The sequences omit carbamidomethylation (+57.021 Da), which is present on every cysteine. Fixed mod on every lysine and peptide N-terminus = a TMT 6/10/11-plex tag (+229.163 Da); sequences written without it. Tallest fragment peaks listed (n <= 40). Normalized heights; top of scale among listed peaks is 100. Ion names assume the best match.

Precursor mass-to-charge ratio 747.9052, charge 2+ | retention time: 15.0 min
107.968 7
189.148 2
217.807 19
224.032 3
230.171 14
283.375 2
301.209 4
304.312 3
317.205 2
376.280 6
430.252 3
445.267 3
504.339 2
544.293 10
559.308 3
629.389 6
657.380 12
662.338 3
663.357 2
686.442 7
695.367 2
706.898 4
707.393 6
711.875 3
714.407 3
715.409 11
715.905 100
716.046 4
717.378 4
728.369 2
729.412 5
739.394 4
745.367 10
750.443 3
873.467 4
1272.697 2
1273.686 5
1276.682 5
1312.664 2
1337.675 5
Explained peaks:
tag ion: 230.171
b1: 317.205
y1: 376.280
b2: 445.267
y2: 504.339
b3: 559.308
y4-CH4SO: 686.442
precursor-CH4SO^2+: 715.905
a5: 717.378
precursor-NH3^2+: 739.394
b5: 745.367
y4: 750.443
Best candidate: SQNADM[+15.9949]VQK, fairly high
Modifications: oxidation on M6
Molecular formula: C56[13C]8H109N15[15N]2O21S
Monoisotopic mass: 1493.7914 Da
Bond coverage: 6 of 8
Species: Rattus norvegicus
Order taken from the database: A4-D5, M6-V7

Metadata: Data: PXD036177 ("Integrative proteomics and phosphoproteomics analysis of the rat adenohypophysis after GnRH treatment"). Taxonomy: Rattus norvegicus. The peptides result from digestion with trypsin. Acquisition: HCD on Q Exactive HF.